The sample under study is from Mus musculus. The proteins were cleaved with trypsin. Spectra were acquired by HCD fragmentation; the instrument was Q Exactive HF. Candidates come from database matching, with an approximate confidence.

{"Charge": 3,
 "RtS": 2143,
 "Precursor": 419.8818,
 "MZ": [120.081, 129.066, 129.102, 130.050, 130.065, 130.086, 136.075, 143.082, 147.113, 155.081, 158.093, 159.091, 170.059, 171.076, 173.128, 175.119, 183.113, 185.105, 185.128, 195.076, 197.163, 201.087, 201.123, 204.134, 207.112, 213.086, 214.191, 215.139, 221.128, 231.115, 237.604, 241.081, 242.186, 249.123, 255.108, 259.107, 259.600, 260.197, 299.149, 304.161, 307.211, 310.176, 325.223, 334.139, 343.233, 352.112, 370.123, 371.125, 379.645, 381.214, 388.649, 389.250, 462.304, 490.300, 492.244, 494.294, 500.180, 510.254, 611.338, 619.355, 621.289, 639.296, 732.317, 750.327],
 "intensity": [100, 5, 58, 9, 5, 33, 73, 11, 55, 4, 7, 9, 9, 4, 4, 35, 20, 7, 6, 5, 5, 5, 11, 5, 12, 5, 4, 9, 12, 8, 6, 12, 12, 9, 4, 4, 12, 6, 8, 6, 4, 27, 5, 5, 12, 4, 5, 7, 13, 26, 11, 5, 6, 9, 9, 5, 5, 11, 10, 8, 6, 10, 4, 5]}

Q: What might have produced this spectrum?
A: KLTFEEEAYK
ID confidence: 0.99

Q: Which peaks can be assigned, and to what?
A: 120.081 is F immonium; 136.075 is Y immonium; 129.102 is y1-18; 147.113 is y1; 130.086 is y1-17; 310.176 is y2; 381.214 is y3; 242.186 is b2; 343.233 is b3; 221.128 is int. TF-28; 510.254 is y4; 639.296 is y5; 215.139 is int. LT; 249.123 is int. TF; 490.300 is b4; 492.244 is y4-18; 462.304 is a4; 621.289 is y5-18; 201.087 is int. EA; 750.327 is y6-18; 325.223 is b3-18; 214.191 is a2

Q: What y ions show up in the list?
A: y1, y2, y3, y4 and y5.